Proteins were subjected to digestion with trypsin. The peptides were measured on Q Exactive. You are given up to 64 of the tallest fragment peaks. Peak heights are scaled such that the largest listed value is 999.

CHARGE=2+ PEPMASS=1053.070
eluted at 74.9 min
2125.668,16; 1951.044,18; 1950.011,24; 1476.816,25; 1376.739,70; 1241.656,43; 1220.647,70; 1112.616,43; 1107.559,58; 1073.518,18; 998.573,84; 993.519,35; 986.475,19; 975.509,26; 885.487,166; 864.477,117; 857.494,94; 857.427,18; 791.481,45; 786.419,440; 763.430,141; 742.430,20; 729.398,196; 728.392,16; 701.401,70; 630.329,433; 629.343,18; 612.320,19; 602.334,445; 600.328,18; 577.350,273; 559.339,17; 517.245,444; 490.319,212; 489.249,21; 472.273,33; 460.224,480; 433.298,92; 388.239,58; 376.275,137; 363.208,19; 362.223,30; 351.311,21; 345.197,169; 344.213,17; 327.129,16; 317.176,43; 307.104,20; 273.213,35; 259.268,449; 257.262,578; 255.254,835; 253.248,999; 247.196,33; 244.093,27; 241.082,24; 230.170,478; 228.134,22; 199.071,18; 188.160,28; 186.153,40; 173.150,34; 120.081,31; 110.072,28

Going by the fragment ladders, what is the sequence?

The precursor ion (m/z 1053.070, charge 2+) has a neutral mass of 2104.125 Da.

In the y series, reading runs from the C-terminus and begins at water plus a proton (19.018):
y1 376.275: +357.257 = K(+229.16)
y2 433.298: +57.023 = G
y3 490.319: +57.021 = G
y4 577.350: +87.031 = S
y5 763.430: +186.080 = W
y6 864.477: +101.047 = T
y7 993.519: +129.042 = E
y8 1107.559: +114.040 = N
y9 1220.647: +113.088 = L/I
y? 1376.739: +156.092 = a mass that would fit R, or G + V
From the last y ion to the intact peptide (MH+): 728.39 = an open gap

b ladder from the N-terminus, baseline proton = 1.007:
b1 345.197: +344.190 = D with the terminal +229.16
b2 460.224: +115.027 = D
b3 517.245: +57.021 = G
b4 630.329: +113.084 = L/I
b5 729.398: +99.069 = V
b6 786.419: +57.021 = G
b7 885.487: +99.068 = V
b8 998.573: +113.086 = L/I
b9 1112.616: +114.043 = N
b10 1241.656: +129.040 = E

The peptide comes out as (+229.16)-DDGIVGVLNETWSGGK(+229.16), calculated mass 2104.121 Da. The masses do not tell L from I, so that choice is not read from the ladders.

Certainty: almost certain
Interpreted peaks: 376.275 = y1; 433.298 = y2; 490.319 = y3; 577.350 = y4; 763.430 = y5; 864.477 = y6; 993.519 = y7; 1107.559 = y8; 1220.647 = y9; 1376.739 = y11; 345.197 = b1; 460.224 = b2; 517.245 = b3; 630.329 = b4; 729.398 = b5; 786.419 = b6; 885.487 = b7; 998.573 = b8; 1112.616 = b9; 1241.656 = b10; 559.339 = y4-18; 975.509 = y7-18; 612.320 = b4-18; 489.249 = a3; 602.334 = a4; 701.401 = a5; 857.494 = a7; 228.134 = int(LN); 244.093 = int(NE); 230.170 = cleaved tag